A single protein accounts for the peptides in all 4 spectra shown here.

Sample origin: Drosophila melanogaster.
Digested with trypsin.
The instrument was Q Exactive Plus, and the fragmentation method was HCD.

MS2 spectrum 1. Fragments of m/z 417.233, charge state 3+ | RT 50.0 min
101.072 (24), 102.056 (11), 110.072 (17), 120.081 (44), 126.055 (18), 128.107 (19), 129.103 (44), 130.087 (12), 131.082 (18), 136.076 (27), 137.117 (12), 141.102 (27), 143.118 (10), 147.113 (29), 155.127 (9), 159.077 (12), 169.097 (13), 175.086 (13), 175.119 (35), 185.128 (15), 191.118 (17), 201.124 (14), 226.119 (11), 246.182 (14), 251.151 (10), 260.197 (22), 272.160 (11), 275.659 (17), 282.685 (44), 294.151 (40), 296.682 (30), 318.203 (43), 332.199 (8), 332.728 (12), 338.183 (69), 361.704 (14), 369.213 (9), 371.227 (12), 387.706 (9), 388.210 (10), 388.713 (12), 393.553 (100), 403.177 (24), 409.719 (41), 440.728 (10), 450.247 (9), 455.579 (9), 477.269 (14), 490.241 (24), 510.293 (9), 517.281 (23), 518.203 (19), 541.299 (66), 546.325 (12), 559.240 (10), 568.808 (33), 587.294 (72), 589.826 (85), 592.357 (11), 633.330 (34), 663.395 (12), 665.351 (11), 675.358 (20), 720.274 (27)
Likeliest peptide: APQRPIPWER - firm, 99%
Fragment matches:
imm. Q 101.072
imm. E 102.056
a2 141.102
b2 169.097
y1 175.119
b5++ 275.659
y4++ 294.151
b6++ 332.199
y9+++ 393.553
y7++ 477.269
y3 490.241
y8++ 541.299
y4 587.294
y9++ 589.826
internal-PQRPI 592.357
b6 663.395

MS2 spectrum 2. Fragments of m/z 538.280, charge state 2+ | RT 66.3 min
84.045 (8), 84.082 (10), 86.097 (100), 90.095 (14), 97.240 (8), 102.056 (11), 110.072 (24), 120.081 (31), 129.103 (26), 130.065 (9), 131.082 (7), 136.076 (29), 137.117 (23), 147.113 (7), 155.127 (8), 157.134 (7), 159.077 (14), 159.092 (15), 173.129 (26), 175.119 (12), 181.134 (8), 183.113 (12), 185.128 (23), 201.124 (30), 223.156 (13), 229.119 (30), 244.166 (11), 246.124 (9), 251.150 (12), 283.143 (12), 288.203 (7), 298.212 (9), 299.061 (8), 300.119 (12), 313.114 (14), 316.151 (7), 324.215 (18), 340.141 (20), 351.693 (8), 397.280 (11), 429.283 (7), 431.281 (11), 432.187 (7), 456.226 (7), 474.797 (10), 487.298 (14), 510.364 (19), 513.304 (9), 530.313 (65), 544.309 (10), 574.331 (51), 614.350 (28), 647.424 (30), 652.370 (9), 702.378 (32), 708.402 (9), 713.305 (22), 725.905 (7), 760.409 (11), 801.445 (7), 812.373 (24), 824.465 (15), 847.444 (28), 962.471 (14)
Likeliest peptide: LDSWSAQIR - firm, 99%
Fragment matches:
imm. Q-NH3 84.045
imm. L/I 86.097
imm. W 159.092
y1 175.119
a2 201.124
b2 229.119
y2 288.203
b3 316.151
internal-SWSA 432.187
y4 487.298
y5 574.331
y6 760.409
y7 847.444
y8 962.471

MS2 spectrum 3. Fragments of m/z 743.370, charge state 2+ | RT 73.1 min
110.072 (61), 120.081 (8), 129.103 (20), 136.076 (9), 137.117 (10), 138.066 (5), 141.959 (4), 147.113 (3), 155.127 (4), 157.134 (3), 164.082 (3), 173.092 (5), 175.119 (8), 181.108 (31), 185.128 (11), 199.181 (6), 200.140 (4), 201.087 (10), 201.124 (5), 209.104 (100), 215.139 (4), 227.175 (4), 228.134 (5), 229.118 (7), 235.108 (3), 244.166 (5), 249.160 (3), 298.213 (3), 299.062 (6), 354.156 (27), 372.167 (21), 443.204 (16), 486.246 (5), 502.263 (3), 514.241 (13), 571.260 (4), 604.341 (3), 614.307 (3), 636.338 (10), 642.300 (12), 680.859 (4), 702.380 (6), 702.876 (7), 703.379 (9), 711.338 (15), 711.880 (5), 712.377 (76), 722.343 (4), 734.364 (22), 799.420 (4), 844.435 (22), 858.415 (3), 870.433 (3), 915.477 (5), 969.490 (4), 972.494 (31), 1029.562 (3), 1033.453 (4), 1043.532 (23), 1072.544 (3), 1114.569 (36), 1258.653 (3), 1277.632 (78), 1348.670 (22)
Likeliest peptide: HAYAAGAPVYFYR - firm, 99%
Fragment matches:
imm. H 110.072
imm. F 120.081
imm. Y 136.076
y1 175.119
a2 181.108
b2 209.104
internal-AY 235.108
b3-H2O 354.156
b3 372.167
b4 443.204
a5 486.246
b5 514.241
b6 571.260
a7 614.307
b7 642.300
precursor-H2O++ 734.364
y6 844.435
y7 915.477
y8 972.494
y9 1043.532
y10 1114.569
y11 1277.632
y12 1348.670

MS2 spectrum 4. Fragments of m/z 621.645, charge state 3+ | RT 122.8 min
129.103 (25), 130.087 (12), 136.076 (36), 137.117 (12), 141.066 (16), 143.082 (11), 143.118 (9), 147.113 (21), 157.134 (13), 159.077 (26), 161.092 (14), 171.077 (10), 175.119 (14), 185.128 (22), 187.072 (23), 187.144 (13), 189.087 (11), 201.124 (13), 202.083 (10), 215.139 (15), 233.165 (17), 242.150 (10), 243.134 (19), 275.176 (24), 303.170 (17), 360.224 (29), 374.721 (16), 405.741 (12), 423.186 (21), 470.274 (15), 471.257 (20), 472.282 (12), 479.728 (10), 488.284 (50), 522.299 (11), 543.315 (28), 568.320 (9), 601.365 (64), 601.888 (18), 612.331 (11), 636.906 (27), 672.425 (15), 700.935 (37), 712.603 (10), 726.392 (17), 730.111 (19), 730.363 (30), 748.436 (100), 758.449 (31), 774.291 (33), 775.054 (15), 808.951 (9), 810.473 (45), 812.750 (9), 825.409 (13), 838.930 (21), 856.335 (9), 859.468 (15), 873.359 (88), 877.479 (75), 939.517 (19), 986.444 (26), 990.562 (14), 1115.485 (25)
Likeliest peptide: GEDNDKDVLEFLQNVK - firm, 99%
Fragment matches:
y1-H2O 129.103
y1-NH3 130.087
y1 147.113
a2 159.077
b2 187.072
internal-LE-CO 215.139
internal-LQ 242.150
internal-LE 243.134
y3 360.224
y6++ 374.721
y4-H2O 470.274
y4-NH3 471.257
y4 488.284
y5 601.365
y6 748.436
b7 774.291
y14++ 838.930
b8-NH3 856.335
y7-H2O 859.468
b8 873.359
y7 877.479
b9 986.444
y8 990.562
b10 1115.485

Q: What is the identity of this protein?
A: Carboxylic ester hydrolase (alpha-Est7, Q9VIB5).

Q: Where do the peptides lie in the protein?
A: APQRPIPWER (75-84), GEDNDKDVLEFLQNVK (272-287), LDSWSAQIR (391-399), HAYAAGAPVYFYR (434-446).

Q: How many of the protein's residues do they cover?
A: Residues covered: 48; residues in the protein: 572; coverage: 8%.